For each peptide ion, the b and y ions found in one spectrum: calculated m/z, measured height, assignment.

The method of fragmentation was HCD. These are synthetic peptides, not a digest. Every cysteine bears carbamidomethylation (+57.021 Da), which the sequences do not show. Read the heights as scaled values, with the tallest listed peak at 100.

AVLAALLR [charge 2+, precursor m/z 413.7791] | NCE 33
171.113		44 b2+
175.119		28 y1+
284.197		10 b3+
288.203		7 y2+
328.726		1 y6++
355.234		2 b4+
401.287		11 y3+
472.324		56 y4+
543.361		86 y5+
656.445		100 y6+
755.514		2 y7+

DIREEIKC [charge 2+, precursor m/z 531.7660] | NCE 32
179.048		100 y1+
229.118		3 b2+
307.143		30 y2+
385.219		3 b3+
420.228		7 y3+
474.253		43 y7++
514.262		6 b4+
643.305		86 b5+
678.313		2 y5+
756.389		81 b6+
834.414		4 y6+
884.484		79 b7+

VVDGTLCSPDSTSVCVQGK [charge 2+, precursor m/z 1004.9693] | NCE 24
147.113		2 y1+
199.144		6 b2+
204.134		23 y2+
314.171		2 b3+
332.193		29 y3+
371.193		4 b4+
431.261		14 y4+
472.240		15 b5+
585.324		22 b6+
589.280		1 y11++
591.292		46 y5+
632.796		1 y12++
690.360		9 y6+
712.811		5 y13++
745.355		18 b7+
769.353		8 y14++
777.392		19 y7+
819.877		4 y15++
832.387		18 b8+
848.387		9 y16++
878.440		8 y8+
905.901		23 y17++
929.440		1 b9+
955.435		5 y18++
965.472		13 y9+
1044.467		4 b10+
1080.499		5 y10+
1131.499		3 b11+
1177.552		100 y11+
1232.546		3 b12+
1264.584		75 y12+
1319.578		2 b13+
1418.647		6 b14+
1424.615		73 y13+
1537.698		20 y14+
1578.677		3 b15+
1638.746		3 y15+
1677.746		4 b16+
1695.768		2 y16+
1805.804		4 b17+
1810.795		4 y17+

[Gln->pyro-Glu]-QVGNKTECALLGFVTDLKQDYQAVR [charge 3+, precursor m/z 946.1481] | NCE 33
175.119		30 y1+
211.108		4 b2+
274.187		7 y2+
345.224		17 y3+
382.172		8 b4+
450.698		4 b8++
473.283		12 y4+
486.216		14 b9++
504.267		21 y8++
510.267		12 b5+
542.758		14 b10++
560.809		28 y9++
599.300		10 b11++
611.315		24 b6+
618.323		9 y10++
627.811		16 b12++
636.346		62 y5+
668.846		24 y11++
701.345		6 b13++
718.381		15 y12++
740.357		14 b7+
751.373		46 y6+
791.915		9 y13++
801.403		6 b15++
820.426		27 y14++
876.968		13 y15++
879.432		100 y7+
900.388		6 b8+
933.510		10 y16++
969.028		7 y17++
971.425		31 b9+
1007.527		55 y8+
1049.043		7 y18++
1084.509		29 b10+
1113.565		7 y19++
1120.611		31 y9+
1164.089		13 y20++
1197.593		12 b11+
1235.638		29 y10+
1254.615		21 b12+
1336.686		60 y11+
1401.683		7 b13+
1435.754		17 y12+
1582.822		8 y13+
1639.844		18 y14+
1716.826		4 b16+
1752.928		5 y15+

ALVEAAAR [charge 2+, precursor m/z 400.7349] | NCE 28
175.119		5 y1+
185.128		48 b2+
246.156		2 y2+
284.197		6 b3+
308.674		9 y6++
317.193		9 y3+
388.230		49 y4+
413.239		1 b4+
517.273		87 y5+
616.341		100 y6+
729.425		2 y7+

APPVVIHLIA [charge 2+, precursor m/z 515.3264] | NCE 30
169.097		84 b2+
203.139		11 y2+
266.150		5 b3+
357.719		11 b7++
365.218		2 b4+
414.261		10 b8++
431.281		16 y8++
453.282		27 y4+
470.803		4 b9++
479.808		60 y9++
566.366		8 y5+
665.434		7 y6+
714.430		5 b7+
764.503		6 y7+
827.514		7 b8+
861.556		100 y8+

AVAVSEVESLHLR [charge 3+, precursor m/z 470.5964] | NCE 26
171.113		65 b2+
175.119		5 y1+
242.150		20 b3+
288.203		6 y2+
341.218		3 b4+
377.714		2 y6++
425.262		12 y3+
427.248		12 y7++
491.769		7 y8++
535.285		83 y9++
538.346		5 y4+
584.820		30 y10++
620.338		100 y11++
625.378		17 y5+
669.872		2 y12++
754.421		27 y6+
853.489		16 y7+
982.532		5 y8+
1069.564		19 y9+

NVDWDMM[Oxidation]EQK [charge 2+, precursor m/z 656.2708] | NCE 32
147.113		18 y1+
214.119		66 b2+
275.171		12 y2+
329.146		25 b3+
404.214		11 y3+
492.202		2 y7++
551.249		19 y4+
630.252		2 b5+
682.290		32 y5+
797.317		42 y6+
983.396		40 y7+
1098.423		100 y8+

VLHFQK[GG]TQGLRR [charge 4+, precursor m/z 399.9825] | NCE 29
175.119		10 y1+
213.160		2 b2+
315.196		6 y5++
350.219		8 b3+
365.720		18 y6++
462.257		91 y10+++
486.789		12 y7++
499.951		27 y11+++
501.326		3 y4+
550.818		22 y8++
624.352		100 y9++
625.346		24 b5+
692.881		8 y10++